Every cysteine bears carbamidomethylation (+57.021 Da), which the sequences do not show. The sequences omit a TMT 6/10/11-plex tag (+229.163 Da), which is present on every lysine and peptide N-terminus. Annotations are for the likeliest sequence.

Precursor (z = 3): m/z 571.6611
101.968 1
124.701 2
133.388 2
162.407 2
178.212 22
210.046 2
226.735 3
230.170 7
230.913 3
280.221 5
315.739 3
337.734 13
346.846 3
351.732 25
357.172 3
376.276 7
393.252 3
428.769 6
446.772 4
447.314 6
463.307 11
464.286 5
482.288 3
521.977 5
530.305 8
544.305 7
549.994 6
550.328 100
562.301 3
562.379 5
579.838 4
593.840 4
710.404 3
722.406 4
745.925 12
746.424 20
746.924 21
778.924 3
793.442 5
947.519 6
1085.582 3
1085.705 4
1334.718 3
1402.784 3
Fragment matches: y1 376.276 | y2 463.307 | y3 562.379 | y4 722.406 | y5 793.442 | b2 2+ 351.732 | y7-CH4SO 947.519 | parent-CH4SO 3+ 550.328 | whole tag 230.170
Peptide call: KDM[Oxidation]AACVSK
Probability correct: 99%
Could also be: none found
Mods: oxidation on M3 | Formula: C64[13C]12H132N15[15N]3O21S2 | Error: +2.6 ppm | Explained intensity: 46% | Bonds covered: 6 of 8 | Source protein: Serotransferrin (TF, A0ABI7XZV6) | Measured neutral mass: 1711.961 Da | Order taken from the database: K1-D2, M3-A4

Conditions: Sample from Felis catus. Protein cleavage by trypsin. The mass spectrometer used for acquisition was Orbitrap Fusion Lumos.